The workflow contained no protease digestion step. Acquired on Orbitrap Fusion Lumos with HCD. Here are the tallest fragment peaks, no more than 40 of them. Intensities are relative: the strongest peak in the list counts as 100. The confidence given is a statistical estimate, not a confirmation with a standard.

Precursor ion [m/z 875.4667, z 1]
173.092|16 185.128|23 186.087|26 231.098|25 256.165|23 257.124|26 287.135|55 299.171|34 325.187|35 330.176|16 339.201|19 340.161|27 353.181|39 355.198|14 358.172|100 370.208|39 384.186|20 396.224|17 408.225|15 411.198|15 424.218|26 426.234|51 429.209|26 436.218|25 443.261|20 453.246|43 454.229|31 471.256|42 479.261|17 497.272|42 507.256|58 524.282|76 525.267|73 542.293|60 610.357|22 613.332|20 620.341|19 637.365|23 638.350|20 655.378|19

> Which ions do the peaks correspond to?
mz,ion
173.092,b2
287.135,b3
358.172,b4
471.256,b5
542.293,b6
655.378,b7
340.161,b4-H2O
453.246,b5-H2O
454.229,b5-NH3
524.282,b6-H2O
525.267,b6-NH3
637.365,b7-H2O
638.350,b7-NH3
330.176,a4
443.261,a5
185.128,AL internal
186.087,AN internal
256.165,ALA internal
257.124,ANA internal
299.171,NAL internal
370.208,ANAL internal

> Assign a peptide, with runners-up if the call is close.
TANALALAM
Confidence: almost certain, 99%

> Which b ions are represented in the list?
b2, b3, b4, b5, b6 and b7.